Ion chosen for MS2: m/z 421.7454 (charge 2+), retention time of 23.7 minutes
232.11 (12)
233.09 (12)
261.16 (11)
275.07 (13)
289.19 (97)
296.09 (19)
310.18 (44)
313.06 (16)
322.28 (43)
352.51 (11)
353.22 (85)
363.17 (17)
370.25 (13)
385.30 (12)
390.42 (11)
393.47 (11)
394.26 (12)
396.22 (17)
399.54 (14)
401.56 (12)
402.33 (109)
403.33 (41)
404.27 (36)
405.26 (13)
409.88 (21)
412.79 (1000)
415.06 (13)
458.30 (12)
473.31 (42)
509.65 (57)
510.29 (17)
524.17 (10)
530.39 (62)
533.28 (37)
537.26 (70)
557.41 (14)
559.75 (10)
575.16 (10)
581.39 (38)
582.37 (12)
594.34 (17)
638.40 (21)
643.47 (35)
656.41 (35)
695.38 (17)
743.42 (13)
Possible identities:
1. QALGALGGR: 99%
Modifications: none
Calculated monoisotopic mass: 841.4770 Da
Share of listed intensity explained: 71%
Bonds covered: 5 of 8
Observed mass: 841.476 Da
Order taken from the database: Q1-A2, G7-R9
Annotated peaks:
y3 289.19
y7^2+ 322.28
b4-NH3 353.22
y4 402.33
y4 M+1 403.33
p-H2O^2+ 412.79
y5 473.31
y6 530.39
b6-NH3 537.26
y7 643.47

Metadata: Experimental condition: run type: fraction series; organism: Methanosaeta and Candidatus Velamenicoccus archaeovorus (enrichment culture); material: cells; medium: methanogenic medium with limonene as carbon source; extract: 10 000 S pellet (10kS cells); fraction: gel slice 01. Digestion enzyme: trypsin. Tandem mass spectra were obtained on LTQ Orbitrap Velos by means of CID fragmentation. Fragment masses are of low resolution, good to about 0.5 m/z.